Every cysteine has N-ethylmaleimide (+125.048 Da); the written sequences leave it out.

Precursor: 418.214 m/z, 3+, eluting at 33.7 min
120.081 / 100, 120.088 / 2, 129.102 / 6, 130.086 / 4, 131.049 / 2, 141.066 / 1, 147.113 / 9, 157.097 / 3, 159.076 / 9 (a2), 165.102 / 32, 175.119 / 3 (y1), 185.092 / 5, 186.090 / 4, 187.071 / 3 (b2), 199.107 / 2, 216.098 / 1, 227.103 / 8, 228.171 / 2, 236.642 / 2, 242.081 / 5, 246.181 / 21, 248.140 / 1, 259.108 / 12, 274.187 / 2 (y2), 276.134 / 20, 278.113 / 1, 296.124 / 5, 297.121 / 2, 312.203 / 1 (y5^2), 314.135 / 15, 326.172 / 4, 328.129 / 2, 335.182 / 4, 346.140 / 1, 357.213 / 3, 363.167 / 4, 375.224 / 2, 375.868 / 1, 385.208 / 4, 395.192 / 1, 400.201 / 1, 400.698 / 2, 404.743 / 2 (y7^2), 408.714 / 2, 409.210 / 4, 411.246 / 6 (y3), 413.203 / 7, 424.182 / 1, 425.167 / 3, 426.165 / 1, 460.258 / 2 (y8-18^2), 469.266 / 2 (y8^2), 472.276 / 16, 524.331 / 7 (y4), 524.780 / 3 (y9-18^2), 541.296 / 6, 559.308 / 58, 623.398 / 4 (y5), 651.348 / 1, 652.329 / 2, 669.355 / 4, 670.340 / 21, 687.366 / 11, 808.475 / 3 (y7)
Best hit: DAEEGQVLHVR
P(correct): 90%
Molecular formula: C52H85N17O19
Calculated mass: 1251.6208 Da
Share of listed intensity explained: 10%
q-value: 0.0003
Measured neutral mass: 1251.620 Da

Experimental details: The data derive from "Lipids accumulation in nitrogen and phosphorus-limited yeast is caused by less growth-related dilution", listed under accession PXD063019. Species in the dataset: Yarrowia lipolytica and Rhodotorula toruloides. Recorded for this sample: strain: IFO0880; material: cells; method: label-free data-dependent acquisition, Orbitrap Fusion Lumos. The proteins were cleaved with trypsin. Dissociation method: HCD.